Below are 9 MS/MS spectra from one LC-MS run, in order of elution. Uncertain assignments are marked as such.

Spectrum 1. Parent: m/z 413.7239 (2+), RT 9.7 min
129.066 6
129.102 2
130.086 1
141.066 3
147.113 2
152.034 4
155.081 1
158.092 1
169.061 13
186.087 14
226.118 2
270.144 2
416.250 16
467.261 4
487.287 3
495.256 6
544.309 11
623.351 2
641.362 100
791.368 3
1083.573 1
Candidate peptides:
- GQPGAP[Oxidation]GVK (fair, 70%)
Assigned peaks:
- internal-GA, 129.066
- y_1-H2O, 129.102
- y_1-NH3, 130.086
- y_1, 147.113
- internal-PG, 155.081
- a_2, 158.092
- b_2-NH3, 169.061
- b_2, 186.087
- internal-QP, 226.118
- internal-P[Oxidation]GV, 270.144
- y_4, 416.250
- y_5, 487.287
- internal-PGAP[Oxidation]GV, 495.256
- y_6, 544.309
- y_7, 641.362

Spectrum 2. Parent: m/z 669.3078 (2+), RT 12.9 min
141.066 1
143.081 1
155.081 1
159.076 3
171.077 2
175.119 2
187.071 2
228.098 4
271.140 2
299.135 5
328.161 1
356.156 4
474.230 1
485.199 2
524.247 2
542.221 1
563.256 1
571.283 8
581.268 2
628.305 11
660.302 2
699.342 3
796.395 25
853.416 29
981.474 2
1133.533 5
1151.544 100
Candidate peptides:
- GEP[Oxidation]GGAGPAGPP[Oxidation]GER (fair, 75%)
Assigned peaks:
- internal-P[Oxidation]G-CO, 143.081
- internal-GP, 155.081
- a_2, 159.076
- internal-P[Oxidation]G, 171.077
- y_1, 175.119
- b_2, 187.071
- internal-P[Oxidation]GG, 228.098
- internal-P[Oxidation]GGA, 299.135
- internal-P[Oxidation]GGAG, 356.156
- y_4, 474.230
- b_6, 485.199
- b_7, 542.221
- y_5, 571.283
- y_6, 628.305
- precursor-H2O++, 660.302
- y_7, 699.342
- y_8, 796.395
- y_9, 853.416
- y_11, 981.474
- y_13-H2O, 1133.533
- y_13, 1151.544

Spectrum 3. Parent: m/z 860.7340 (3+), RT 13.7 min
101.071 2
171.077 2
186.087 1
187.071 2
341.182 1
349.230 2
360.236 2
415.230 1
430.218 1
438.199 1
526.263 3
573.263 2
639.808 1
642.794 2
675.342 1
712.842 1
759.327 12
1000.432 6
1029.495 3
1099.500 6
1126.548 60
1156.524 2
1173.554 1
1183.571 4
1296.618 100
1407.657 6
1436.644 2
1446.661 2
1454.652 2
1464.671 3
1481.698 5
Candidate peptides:
- GESGNKGEP[Oxidation]GAVGQP[Oxidation]GPP[Oxidation]GPSGEEGKR (fair, 70%)
Assigned peaks:
- imm. Q, 101.071
- internal-P[Oxidation]G, 171.077
- internal-GQ, 186.087
- b_2, 187.071
- internal-P[Oxidation]GAV, 341.182
- y_3, 360.236
- y_8++, 430.218
- internal-P[Oxidation]GPP[Oxidation]G, 438.199
- internal-P[Oxidation]GAVGQ, 526.263
- b_6, 573.263
- y_13-H2O++, 639.808
- b_14++, 642.794
- y_6, 675.342
- y_14++, 712.842
- b_8, 759.327
- b_11, 1000.432
- y_10, 1029.495
- b_12, 1099.500
- y_11, 1126.548
- b_13, 1156.524
- y_12, 1183.571
- y_13, 1296.618
- y_14-NH3, 1407.657
- b_16-H2O, 1436.644
- b_16, 1454.652
- y_15-NH3, 1464.671
- y_15, 1481.698

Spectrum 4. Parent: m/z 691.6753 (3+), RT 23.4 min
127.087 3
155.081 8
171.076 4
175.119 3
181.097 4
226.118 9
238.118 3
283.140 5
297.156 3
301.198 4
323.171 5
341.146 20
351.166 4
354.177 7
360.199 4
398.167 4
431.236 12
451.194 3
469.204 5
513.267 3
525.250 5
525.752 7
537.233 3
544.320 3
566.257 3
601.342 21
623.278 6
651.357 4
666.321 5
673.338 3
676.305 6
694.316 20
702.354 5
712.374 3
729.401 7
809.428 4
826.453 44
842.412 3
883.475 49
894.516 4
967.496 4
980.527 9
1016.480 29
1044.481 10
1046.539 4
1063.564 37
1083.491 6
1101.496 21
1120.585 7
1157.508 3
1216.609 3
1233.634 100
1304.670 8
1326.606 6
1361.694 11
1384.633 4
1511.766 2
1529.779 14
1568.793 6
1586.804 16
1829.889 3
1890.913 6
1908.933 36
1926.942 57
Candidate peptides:
- GAPGADGPAGAP[Oxidation]GTPGPQGIAGQR (fair, 70%)
Assigned peaks:
- internal-PG-CO, 127.087
- internal-PG, 155.081
- internal-P[Oxidation]G, 171.076
- y_1, 175.119
- b_3, 226.118
- b_4, 283.140
- internal-APGA, 297.156
- internal-PGAD, 341.146
- b_5, 354.177
- y_3, 360.199
- internal-PGADG, 398.167
- y_4, 431.236
- b_6-H2O, 451.194
- b_6, 469.204
- y_5, 544.320
- y_6, 601.342
- b_8, 623.278
- a_9, 666.321
- b_9-H2O, 676.305
- b_9, 694.316
- y_7-NH3, 712.374
- y_7, 729.401
- y_8-NH3, 809.428
- y_8, 826.453
- y_9, 883.475
- y_10, 980.527
- y_11-H2O, 1063.564
- y_12-H2O, 1120.585
- y_13-H2O, 1233.634
- y_14-H2O, 1304.670
- b_17-H2O, 1326.606
- y_15-H2O, 1361.694
- y_17-H2O, 1529.779
- y_18-H2O, 1586.804
- y_21-H2O, 1829.889
- y_22-H2O, 1926.942

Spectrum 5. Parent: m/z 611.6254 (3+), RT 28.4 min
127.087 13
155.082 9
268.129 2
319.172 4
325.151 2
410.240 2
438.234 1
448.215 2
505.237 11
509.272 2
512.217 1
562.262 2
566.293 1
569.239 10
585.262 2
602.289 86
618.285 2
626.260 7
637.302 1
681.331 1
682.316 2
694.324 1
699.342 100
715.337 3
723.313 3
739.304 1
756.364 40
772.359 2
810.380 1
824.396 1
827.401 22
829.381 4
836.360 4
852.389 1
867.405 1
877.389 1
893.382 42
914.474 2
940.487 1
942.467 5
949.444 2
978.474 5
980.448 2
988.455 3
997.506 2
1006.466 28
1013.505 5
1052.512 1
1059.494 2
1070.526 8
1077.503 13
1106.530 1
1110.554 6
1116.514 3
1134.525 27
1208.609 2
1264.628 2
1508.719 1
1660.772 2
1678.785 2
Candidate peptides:
- GPP[Oxidation]GPM[Oxidation]GPP[Oxidation]GLAGPPGESGR (tentative, 50%)
- GPP[Oxidation]GP[Oxidation]MGPP[Oxidation]GLAGPPGESGR (speculative, 25%)
Same sequence; the site is what is uncertain.
Assigned peaks, taking the likeliest candidate:
- a_2, 127.087
- b_2, 155.082
- b_3, 268.129
- y_3, 319.172
- b_4, 325.151
- y_4, 448.215
- y_5, 505.237
- internal-PP[Oxidation]GLAG, 509.272
- internal-PP[Oxidation]GPM[Oxidation], 512.217
- b_7-CH4SO, 562.262
- b_6, 569.239
- y_6-NH3, 585.262
- y_6, 602.289
- b_7, 626.260
- y_7-H2O, 681.331
- y_7-NH3, 682.316
- y_7, 699.342
- b_8, 723.313
- y_8, 756.364
- b_9-CH4SO, 772.359
- y_9-NH3, 810.380
- y_9, 827.401
- b_10-CH4SO, 829.381
- b_9, 836.360
- b_10, 893.382
- y_10, 940.487
- b_11-CH4SO, 942.467
- a_11, 978.474
- b_11-H2O, 988.455
- y_11, 997.506
- b_11, 1006.466
- b_12-CH4SO, 1013.505
- b_12-H2O, 1059.494
- b_13-CH4SO, 1070.526
- b_12, 1077.503
- a_13, 1106.530
- y_12, 1110.554
- b_13-H2O, 1116.514
- b_13, 1134.525
- y_14, 1264.628
- y_16, 1508.719
- y_18-H2O, 1660.772
- y_18, 1678.785

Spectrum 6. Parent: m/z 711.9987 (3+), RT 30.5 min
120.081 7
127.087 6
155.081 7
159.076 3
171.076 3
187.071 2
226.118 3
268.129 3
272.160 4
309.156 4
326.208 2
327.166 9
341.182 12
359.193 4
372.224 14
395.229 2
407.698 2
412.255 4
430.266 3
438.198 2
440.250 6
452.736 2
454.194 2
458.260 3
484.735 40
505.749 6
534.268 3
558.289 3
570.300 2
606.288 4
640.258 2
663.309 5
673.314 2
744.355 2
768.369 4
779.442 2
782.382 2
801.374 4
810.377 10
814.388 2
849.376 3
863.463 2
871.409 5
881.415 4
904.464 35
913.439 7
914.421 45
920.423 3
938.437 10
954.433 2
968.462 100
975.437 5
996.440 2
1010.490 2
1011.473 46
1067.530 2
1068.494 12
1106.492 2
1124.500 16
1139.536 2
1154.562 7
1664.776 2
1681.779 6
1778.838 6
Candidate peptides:
- GEP[Oxidation]GPP[Oxidation]GPAGFAGPP[Oxidation]GADGQPGAK (speculative, 30%)
Assigned peaks:
- imm. F, 120.081
- a_2, 159.076
- b_2, 187.071
- y_4, 372.224
- b_5, 454.194
- y_11++, 505.749
- y_15-NH3++, 663.309
- y_9-H2O, 782.382
- b_10, 849.376
- y_10, 913.439
- b_11, 996.440
- y_11, 1010.490
- b_13-H2O, 1106.492
- b_13, 1124.500

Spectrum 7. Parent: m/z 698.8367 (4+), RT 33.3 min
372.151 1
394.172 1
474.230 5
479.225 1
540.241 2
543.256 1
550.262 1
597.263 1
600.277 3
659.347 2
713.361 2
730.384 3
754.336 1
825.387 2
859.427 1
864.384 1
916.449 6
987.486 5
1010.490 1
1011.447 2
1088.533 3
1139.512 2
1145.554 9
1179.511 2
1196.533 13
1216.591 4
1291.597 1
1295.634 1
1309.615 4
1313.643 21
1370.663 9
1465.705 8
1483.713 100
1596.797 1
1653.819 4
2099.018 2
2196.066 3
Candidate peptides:
- GEQGPAGPP[Oxidation]GFQGLP[Oxidation]GPAGTAGEAGKP[Oxidation]GER (fair, 70%)
Assigned peaks:
- b_4, 372.151
- y_4, 474.230
- b_6, 540.241
- internal-PP[Oxidation]GFQ, 543.256
- b_7, 597.263
- internal-PP[Oxidation]GFQG, 600.277
- y_6, 659.347
- y_7-NH3, 713.361
- y_7, 730.384
- y_8, 859.427
- b_10, 864.384
- y_9, 916.449
- y_10, 987.486
- b_11, 1011.447
- y_11, 1088.533
- b_12, 1139.512
- y_12, 1145.554
- b_13-NH3, 1179.511
- b_13, 1196.533
- y_13, 1216.591
- b_14-H2O, 1291.597
- y_14-H2O, 1295.634
- b_14, 1309.615
- y_14, 1313.643
- y_15, 1370.663
- y_16-H2O, 1465.705
- y_16, 1483.713
- y_17, 1596.797
- y_18, 1653.819
- y_22, 2099.018
- y_23, 2196.066

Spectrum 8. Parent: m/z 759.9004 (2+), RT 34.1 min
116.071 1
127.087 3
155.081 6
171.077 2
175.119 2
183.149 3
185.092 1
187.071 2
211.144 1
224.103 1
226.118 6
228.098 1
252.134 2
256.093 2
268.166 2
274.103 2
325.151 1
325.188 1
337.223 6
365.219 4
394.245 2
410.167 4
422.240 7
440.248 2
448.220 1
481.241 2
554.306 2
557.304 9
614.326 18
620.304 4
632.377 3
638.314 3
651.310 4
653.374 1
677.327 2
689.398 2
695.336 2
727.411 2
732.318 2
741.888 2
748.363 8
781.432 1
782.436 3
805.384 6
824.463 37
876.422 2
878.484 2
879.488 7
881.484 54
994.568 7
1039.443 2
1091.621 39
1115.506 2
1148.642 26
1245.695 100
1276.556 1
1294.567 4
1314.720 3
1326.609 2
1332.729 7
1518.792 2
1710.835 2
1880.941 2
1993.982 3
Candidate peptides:
- EGSPGPLGPIGP[Oxidation]P[Oxidation]GVR (fair, 70%)
Assigned peaks:
- internal-PG-CO, 127.087
- internal-PG, 155.081
- internal-GP[Oxidation], 171.077
- y_1, 175.119
- internal-PL-CO, 183.149
- internal-SP, 185.092
- b_2, 187.071
- internal-PL, 211.144
- internal-PGP, 252.134
- b_3-H2O, 256.093
- internal-GPL, 268.166
- b_3, 274.103
- internal-GPLG, 325.188
- internal-PGPL, 365.219
- b_5-H2O, 410.167
- internal-PGPLG, 422.240
- y_5, 557.304
- y_6, 614.326
- b_7-H2O, 620.304
- b_7, 638.314
- b_8-H2O, 677.327
- b_8, 695.336
- y_7, 727.411
- y_8, 824.463
- y_9, 881.484
- y_10, 994.568
- y_11, 1091.621
- y_12, 1148.642
- y_13, 1245.695
- y_14-H2O, 1314.720
- y_14, 1332.729
- precursor, 1518.792

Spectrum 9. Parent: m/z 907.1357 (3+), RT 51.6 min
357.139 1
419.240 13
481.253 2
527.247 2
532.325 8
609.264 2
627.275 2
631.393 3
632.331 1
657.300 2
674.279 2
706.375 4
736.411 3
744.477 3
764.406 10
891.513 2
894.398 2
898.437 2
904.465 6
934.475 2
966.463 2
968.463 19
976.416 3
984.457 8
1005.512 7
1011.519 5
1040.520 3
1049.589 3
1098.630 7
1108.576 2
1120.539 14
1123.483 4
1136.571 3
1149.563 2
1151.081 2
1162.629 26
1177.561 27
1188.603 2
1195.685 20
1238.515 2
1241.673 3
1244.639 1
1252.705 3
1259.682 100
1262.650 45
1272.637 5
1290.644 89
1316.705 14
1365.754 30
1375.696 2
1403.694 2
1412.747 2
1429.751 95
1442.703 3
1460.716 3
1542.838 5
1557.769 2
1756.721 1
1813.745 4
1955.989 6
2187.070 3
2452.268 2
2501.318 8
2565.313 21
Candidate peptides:
- GPP[Oxidation]GRP[Oxidation]GLP[Oxidation]GADGLP[Oxidation]GPP[Oxidation]GTM[Oxidation]LVLPFR (fair, 70%)
Assigned peaks:
- internal-P[Oxidation]GAD, 357.139
- y_3, 419.240
- b_5, 481.253
- internal-P[Oxidation]GADGL, 527.247
- y_4, 532.325
- y_5, 631.393
- y_13-H2O++, 706.375
- a_8, 736.411
- y_6, 744.477
- b_8, 764.406
- y_7, 891.513
- b_10, 934.475
- b_11, 1005.512
- y_9, 1049.589
- y_10-CH4SO, 1098.630
- b_12, 1120.539
- a_13, 1149.563
- b_24++, 1151.081
- y_10, 1162.629
- b_13, 1177.561
- y_11-CH4SO, 1195.685
- y_11-H2O, 1241.673
- y_12-CH4SO, 1252.705
- y_11, 1259.682
- a_14, 1262.650
- b_14-H2O, 1272.637
- b_14, 1290.644
- y_12, 1316.705
- y_13-CH4SO, 1365.754
- a_15, 1375.696
- b_15, 1403.694
- y_13, 1429.751
- b_16-H2O, 1442.703
- b_16, 1460.716
- y_14, 1542.838
- b_17, 1557.769
- y_19, 1955.989
- y_24, 2452.268
- y_25-CH4SO, 2501.318
- y_25, 2565.313

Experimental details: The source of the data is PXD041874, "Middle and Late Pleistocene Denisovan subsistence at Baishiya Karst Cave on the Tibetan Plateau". Palaeoproteomic (ZooMS and shotgun LC-MS/MS) study of the Pleistocene faunal assemblage from a cave on the Tibetan Plateau, used to identify animal taxa and a hominin rib and to study Denisovan subsistence. Modern reference bones of mammal species living in or around the Tibetan Plateau were analysed by LC-MS/MS to build a collagen peptide reference database for taxonomic identification. Experimental condition: material: bone; setting: modern reference specimen. Digestion: trypsin. Acquired on Orbitrap Exploris 480.